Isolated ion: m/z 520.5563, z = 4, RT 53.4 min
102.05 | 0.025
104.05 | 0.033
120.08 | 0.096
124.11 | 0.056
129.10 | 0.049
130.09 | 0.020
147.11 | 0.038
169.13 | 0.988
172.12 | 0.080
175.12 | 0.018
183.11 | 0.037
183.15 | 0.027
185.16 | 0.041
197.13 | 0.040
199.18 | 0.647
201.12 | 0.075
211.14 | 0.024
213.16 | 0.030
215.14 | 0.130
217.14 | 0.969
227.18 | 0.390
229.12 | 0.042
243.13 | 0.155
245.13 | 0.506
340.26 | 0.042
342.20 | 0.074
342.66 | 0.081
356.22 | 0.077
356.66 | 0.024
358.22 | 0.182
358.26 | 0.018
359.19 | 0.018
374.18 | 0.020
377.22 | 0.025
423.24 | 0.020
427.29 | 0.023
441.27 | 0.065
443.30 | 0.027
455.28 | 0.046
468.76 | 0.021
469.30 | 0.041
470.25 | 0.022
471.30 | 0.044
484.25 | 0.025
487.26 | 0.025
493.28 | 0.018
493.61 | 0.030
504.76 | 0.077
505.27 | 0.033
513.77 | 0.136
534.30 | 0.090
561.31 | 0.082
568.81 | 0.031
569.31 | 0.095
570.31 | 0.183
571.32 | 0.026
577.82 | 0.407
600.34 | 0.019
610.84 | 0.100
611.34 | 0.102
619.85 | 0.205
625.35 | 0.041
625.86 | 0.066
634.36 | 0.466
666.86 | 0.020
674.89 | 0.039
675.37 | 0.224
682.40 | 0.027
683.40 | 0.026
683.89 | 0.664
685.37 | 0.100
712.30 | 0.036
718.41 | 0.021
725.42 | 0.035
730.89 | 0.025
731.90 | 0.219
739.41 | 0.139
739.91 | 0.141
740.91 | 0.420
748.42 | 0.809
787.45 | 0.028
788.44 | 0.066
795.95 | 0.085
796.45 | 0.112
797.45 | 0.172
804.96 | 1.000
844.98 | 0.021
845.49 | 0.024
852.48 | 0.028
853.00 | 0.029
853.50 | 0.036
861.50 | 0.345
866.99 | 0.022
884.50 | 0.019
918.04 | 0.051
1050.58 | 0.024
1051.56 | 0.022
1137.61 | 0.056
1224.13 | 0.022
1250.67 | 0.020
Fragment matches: 147.11 = y1, 359.19 = y3, 725.42 = y6, 441.27 = y7++, 534.30 = y9++, 577.82 = y10++, 634.36 = y11++, 423.24 = y11+++, 683.89 = y12++, 748.42 = y13++, 804.96 = y14++, 861.50 = y15++, 918.04 = y16++, 245.13 = b2, 358.22 = b3, 471.30 = b4, 129.10 = y1-H2O, 130.09 = y1-NH3, 1050.58 = y9-NH3, 1137.61 = y10-NH3, 568.81 = y10-H2O++, 569.31 = y10-NH3++, 625.35 = y11-H2O++, 674.89 = y12-H2O++, 739.41 = y13-H2O++, 739.91 = y13-NH3++, 795.95 = y14-H2O++, 796.45 = y14-NH3++, 217.14 = a2, 443.30 = a4, 183.11 = int(IS-H2O), 183.15 = int(LP-CO), 185.16 = int(VI-CO), 199.18 = int(LL-CO), 201.12 = int(IS), 211.14 = int(LP), 213.16 = int(VI), 215.14 = int(LE-CO), 227.18 = int(LL), 229.12 = int(EV), 243.13 = int(LE), 340.26 = int(LLL), 342.20 = int(LEV), 356.22 = int(LLE), 455.28 = int(LLEV), 469.30 = int(LLLE), 102.05 = imm. E, 104.05 = imm. M
Interpretation: LMLLLEVISGERLPRPDK
Chance of being right: 0.99
Mods: none
Monoisotopic mass: 2078.1922 Da
Matched intensity: 67%
Cleavages seen: 12 of 17
Residues the ladder does not order: L1-M2, G10-E11, L13-R15, P16-D17

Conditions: Conditions of this sample: run type: standard. Fragment ions were generated by HCD. Material: synthetic peptides.